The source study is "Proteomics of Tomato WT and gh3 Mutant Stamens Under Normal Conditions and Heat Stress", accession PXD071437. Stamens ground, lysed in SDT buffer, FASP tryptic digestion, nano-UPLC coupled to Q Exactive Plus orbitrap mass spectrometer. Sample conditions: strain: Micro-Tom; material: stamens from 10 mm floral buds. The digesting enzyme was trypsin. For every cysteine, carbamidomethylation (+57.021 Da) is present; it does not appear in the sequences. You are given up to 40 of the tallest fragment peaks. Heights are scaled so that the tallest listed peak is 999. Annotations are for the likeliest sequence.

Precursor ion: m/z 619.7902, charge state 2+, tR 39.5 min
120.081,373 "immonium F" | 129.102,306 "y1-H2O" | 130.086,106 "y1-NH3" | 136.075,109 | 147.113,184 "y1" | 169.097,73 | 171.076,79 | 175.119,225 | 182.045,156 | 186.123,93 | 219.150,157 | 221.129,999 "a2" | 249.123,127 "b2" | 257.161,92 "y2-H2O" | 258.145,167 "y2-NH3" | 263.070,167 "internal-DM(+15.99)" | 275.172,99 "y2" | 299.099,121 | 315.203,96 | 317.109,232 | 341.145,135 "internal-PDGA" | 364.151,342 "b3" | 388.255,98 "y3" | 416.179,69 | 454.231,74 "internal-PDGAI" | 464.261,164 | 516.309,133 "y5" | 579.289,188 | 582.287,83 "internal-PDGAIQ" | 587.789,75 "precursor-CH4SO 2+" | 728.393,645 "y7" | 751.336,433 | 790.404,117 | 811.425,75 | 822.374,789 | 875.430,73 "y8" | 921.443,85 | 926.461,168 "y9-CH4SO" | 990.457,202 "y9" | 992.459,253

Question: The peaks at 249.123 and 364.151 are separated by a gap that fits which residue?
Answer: The residue matching the gap of 115.028 is aspartate (D), residue mass 115.027.

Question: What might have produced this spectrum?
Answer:
1. TFDM(+15.99)PDGAIQK - 99%